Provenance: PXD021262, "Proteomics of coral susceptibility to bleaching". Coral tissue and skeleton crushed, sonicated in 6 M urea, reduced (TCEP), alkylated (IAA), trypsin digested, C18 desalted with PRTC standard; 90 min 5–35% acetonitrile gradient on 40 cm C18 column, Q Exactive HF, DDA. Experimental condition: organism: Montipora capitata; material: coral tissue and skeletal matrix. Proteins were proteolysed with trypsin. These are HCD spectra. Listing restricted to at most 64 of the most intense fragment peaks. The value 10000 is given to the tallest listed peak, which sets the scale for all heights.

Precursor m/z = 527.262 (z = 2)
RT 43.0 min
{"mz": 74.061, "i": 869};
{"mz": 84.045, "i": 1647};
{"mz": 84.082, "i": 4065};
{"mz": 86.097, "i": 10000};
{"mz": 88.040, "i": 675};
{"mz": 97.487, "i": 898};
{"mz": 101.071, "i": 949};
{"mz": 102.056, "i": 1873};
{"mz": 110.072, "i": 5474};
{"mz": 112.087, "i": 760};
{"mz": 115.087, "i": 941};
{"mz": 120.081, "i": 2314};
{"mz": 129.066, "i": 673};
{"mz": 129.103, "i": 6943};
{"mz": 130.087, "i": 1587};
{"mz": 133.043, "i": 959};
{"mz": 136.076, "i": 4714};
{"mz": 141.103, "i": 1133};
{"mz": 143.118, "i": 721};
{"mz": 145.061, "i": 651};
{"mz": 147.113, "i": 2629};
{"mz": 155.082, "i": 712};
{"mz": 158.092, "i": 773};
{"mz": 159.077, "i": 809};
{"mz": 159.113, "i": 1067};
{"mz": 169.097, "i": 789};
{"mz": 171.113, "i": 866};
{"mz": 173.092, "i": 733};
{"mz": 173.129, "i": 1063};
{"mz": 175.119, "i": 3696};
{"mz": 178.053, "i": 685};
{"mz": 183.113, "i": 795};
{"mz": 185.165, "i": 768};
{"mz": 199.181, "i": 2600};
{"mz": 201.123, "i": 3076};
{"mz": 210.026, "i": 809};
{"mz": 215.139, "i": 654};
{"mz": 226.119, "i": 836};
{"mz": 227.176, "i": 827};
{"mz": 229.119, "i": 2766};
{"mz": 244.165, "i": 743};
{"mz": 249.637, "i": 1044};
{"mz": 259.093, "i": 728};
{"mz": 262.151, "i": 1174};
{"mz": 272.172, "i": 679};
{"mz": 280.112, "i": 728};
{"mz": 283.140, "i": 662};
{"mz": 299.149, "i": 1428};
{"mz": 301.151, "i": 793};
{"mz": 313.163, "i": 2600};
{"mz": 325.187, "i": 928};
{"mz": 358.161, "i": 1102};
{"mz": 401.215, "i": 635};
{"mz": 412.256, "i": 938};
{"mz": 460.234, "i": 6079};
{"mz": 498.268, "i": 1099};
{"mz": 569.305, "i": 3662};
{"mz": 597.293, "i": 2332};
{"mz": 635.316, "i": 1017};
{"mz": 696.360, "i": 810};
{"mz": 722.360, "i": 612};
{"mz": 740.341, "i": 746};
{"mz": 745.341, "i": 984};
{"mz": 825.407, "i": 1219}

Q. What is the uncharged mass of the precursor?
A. 1052.509 Da. Working: subtract the proton mass 1.00728 from the m/z, then multiply by 2.

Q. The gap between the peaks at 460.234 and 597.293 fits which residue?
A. Difference 137.059, in line with histidine (H) (residue mass 137.059).

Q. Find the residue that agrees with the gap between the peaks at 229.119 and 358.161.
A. The step is 129.042; glutamate (E) has residue mass 129.043 and matches it.

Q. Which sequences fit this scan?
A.
- VEEVHPMGR (very high, 98%)

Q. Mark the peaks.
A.
* 84.045 = Imm-E-H2O
* 102.056 = Imm-E
* 110.072 = Imm-H
* 112.087 = Imm-R-NH3
* 158.092 = y1-NH3
* 175.119 = y1
* 201.123 = a2
* 229.119 = b2
* 299.149 = y5 2+
* 358.161 = b3
* 460.234 = y4
* 597.293 = y5
* 696.360 = y6
* 825.407 = y7

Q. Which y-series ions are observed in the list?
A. y1, y4, y5, y6 and y7.

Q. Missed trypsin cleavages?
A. Count: 0.

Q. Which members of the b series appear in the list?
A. b2 and b3.